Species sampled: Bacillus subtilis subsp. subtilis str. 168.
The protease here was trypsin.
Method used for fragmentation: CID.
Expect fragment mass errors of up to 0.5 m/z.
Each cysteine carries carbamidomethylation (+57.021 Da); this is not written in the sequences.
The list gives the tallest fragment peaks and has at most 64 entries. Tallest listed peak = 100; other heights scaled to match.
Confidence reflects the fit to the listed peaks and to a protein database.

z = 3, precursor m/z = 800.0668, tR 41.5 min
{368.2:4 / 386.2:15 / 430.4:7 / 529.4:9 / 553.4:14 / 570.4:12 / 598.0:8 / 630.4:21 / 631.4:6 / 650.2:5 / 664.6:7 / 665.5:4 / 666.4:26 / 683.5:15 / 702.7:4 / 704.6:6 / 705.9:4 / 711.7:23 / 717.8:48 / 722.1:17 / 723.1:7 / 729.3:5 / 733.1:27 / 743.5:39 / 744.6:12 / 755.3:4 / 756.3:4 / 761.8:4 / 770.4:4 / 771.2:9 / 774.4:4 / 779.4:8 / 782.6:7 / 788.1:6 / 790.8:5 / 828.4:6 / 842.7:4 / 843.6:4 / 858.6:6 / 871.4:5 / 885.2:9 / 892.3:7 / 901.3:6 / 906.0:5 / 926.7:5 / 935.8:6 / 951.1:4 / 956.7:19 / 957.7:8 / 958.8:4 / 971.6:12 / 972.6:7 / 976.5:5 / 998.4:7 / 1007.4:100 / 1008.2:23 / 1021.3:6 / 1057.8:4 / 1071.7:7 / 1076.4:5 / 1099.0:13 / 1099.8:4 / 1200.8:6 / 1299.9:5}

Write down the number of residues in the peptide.
Number of residues: 21.

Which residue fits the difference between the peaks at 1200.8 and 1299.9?
A gap of 99.1 fits valine (V), residue mass 99.1.

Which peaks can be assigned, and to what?
y4 at 430.4, y5 at 529.4, y6 at 630.4, y7 at 743.5, y8 at 842.7, y9 at 956.7, y10 at 1071.7, y11 at 1200.8, y12 at 1299.9, y14++ at 771.2, y18++ at 1007.4, y19+++ at 717.8, b3 at 386.2, b6 at 729.3, b7 at 858.6, b8 at 971.6, b11++ at 664.6, b12++ at 722.1, b14++ at 828.4, b15++ at 885.2, b19++ at 1099.0, b19+++ at 733.1, b3-H2O at 368.2, a5 at 570.4, y6 isotope at 631.4, y7 isotope at 744.6, y9 isotope at 957.7, b8 isotope at 972.6

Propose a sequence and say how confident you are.
  TFHPDMEIKVEDNVLTVARPS (secure, 99%)

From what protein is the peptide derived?
Large ribosomal subunit protein uL6 (rplF, P46898), residues 37 to 57.

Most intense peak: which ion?
m/z 1007.4 = y18++; the last 18 residues (PDMEIKVEDNVLTVARPS), charge 2+.